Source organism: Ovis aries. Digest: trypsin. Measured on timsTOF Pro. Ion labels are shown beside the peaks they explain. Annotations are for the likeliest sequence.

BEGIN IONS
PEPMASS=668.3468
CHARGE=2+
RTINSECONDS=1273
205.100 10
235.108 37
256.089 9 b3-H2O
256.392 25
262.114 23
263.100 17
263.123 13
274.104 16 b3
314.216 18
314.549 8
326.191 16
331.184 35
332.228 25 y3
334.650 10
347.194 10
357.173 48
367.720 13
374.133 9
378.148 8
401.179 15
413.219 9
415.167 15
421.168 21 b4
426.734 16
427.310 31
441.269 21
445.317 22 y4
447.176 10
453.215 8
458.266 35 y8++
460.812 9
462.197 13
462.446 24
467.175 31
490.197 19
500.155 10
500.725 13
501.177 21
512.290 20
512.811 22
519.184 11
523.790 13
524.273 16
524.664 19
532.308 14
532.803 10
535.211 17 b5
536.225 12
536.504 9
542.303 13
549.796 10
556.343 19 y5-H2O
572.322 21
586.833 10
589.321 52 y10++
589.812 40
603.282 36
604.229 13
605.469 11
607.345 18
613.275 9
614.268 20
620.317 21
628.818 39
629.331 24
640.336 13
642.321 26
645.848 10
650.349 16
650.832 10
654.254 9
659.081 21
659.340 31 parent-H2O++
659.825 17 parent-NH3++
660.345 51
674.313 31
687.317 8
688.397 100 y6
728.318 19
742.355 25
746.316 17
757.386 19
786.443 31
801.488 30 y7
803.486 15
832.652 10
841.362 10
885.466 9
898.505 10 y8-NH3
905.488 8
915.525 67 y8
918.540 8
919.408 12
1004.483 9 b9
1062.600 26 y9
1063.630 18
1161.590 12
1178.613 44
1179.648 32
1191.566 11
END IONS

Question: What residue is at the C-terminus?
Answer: Lysine, K.

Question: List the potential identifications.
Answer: GTDFNLNELKGK
Estimated confidence: near certain
Alternatives: none in contention

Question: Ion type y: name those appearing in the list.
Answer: y3, y4, y6, y7, y8, y9 and y10.